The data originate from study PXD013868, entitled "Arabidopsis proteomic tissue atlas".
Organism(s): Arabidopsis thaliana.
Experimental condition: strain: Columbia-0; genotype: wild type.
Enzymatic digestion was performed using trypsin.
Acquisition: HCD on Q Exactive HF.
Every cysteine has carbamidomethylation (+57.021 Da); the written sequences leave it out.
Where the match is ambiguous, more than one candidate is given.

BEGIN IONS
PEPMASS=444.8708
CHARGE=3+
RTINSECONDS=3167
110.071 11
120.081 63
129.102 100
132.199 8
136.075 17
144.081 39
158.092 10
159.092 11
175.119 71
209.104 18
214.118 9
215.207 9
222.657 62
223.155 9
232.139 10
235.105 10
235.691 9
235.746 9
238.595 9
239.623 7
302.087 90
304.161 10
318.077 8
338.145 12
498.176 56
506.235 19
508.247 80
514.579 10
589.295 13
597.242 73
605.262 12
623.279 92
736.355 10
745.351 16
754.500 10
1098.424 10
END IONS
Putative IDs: {"AHECVIDGFER": "very strong"}
PTMs: only the fixed ones
Precursor mass error: -1.7 ppm
Backbone bonds with an ion: 8 of 10
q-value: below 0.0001
Order not shown by the fragments: A1-H2, G8-F9
Interpreted peaks: y5 at 623.28, y4 at 508.25, b5 at 597.24, y1 at 175.12, F immonium at 120.08, b4 at 498.18, b2 at 209.10, b3 at 338.15, y5-H2O at 605.26, H immonium at 110.07, y2 at 304.16, y6 at 736.36, y1-NH3 at 158.09